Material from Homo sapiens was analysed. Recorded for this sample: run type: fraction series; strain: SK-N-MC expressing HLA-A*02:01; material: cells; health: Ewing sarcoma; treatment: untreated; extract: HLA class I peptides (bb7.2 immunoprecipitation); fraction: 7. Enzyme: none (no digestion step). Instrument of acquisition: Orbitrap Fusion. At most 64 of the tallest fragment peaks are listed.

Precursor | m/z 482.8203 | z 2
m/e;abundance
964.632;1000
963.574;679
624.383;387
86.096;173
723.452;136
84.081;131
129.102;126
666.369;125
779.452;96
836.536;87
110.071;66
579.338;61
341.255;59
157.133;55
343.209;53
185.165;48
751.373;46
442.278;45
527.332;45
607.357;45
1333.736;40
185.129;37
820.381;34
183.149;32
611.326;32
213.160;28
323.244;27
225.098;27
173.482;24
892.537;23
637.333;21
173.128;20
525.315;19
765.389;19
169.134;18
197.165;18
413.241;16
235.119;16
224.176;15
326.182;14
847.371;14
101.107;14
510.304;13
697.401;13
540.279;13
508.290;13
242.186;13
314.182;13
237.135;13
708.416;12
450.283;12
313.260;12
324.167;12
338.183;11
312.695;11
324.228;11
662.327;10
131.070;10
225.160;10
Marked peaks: y5 at 527.33, y6 at 624.38, y6²⁺ at 312.70, y7 at 723.45, y8 at 836.54, b2 at 242.19, b3 at 341.26, y3-NH3 at 314.18, y5-NH3 at 510.30, y6-NH3 at 607.36, b2-H2O at 224.18, b2-NH3 at 225.16, b3-H2O at 323.24, b3-NH3 at 324.23, a1 at 101.11, a3 at 313.26, precursor at 964.63, internal PPVR at 450.28, imm. K-NH3 at 84.08, imm. L/I at 86.10
Plausible peptides: {"KLVPPVRGV": "99%"}
Monoisotopic mass: 963.6229 Da
Precursor mass error: +3.2 ppm
Bonds covered: 4 of 8
Protein match: Large ribosomal subunit protein mL44 (MRPL44, Q9H9J2)
Protein positions: 23-31
Order not fixed by the main ion series: P5-V9